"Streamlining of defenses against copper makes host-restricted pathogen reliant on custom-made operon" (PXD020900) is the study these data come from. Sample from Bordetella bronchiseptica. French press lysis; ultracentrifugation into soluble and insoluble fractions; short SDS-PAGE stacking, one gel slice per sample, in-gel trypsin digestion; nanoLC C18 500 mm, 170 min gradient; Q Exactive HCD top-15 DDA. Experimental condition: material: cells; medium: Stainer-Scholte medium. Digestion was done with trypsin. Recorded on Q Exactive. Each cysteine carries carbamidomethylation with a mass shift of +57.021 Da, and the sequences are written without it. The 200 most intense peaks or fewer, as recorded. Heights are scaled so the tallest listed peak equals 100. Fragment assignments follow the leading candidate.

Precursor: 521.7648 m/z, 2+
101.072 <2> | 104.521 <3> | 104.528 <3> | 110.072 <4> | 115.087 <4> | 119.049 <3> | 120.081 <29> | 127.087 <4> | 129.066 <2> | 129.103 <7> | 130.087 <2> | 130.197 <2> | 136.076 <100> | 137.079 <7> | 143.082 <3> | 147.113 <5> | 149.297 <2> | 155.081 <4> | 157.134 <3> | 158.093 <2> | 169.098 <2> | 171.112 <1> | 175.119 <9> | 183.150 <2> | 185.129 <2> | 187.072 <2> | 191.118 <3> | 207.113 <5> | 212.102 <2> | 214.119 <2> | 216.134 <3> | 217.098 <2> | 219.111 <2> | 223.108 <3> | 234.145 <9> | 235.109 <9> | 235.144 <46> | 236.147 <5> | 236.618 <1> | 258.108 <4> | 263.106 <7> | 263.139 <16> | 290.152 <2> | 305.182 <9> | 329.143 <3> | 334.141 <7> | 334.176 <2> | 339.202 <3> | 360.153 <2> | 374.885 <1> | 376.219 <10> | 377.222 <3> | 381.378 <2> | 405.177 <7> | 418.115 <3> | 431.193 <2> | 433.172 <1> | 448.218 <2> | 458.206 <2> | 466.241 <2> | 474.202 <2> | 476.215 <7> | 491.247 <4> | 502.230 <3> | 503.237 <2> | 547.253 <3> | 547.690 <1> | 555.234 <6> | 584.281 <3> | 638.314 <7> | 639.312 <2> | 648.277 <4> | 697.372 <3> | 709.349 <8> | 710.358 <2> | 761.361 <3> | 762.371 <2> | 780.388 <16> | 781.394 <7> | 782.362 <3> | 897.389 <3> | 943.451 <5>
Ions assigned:
m/z 147.11: y1 +K
m/z 234.15: y2 +S
m/z 305.18: y3 +A
m/z 376.22: y4 +A
m/z 491.25: y5 +D
m/z 638.31: y6 +F
m/z 709.35: y7 +A
m/z 780.39: y8 +A
m/z 943.45: y9 +Y
m/z 263.14: b2 +VY
m/z 334.18: b3 +A
m/z 129.10: y1-H2O
m/z 130.09: y1-NH3
m/z 216.13: y2-H2O
m/z 235.14: a2
m/z 115.09: int AA-CO
m/z 143.08: int AA
m/z 187.07: int DA
m/z 191.12: int AF-CO
m/z 207.11: int YA-CO
m/z 219.11: int AF
m/z 235.11: int YA
m/z 258.11: int DAA
m/z 290.15: int AAF
m/z 334.14: int AFD
m/z 405.18: int AAFD
m/z 120.08: imm(F)
m/z 136.08: imm(Y)
m/z 137.08: imm(Y) isotope
m/z 236.15: a2 isotope
m/z 377.22: y4 isotope
m/z 639.31: y6 isotope
m/z 710.36: y7 isotope
m/z 781.39: y8 isotope
Interpretation: VYAAFDAASK
Probability correct: 99%
Mass error: +1.9 ppm
Share of listed intensity explained: 72%
Protein's organism: Bordetella bronchiseptica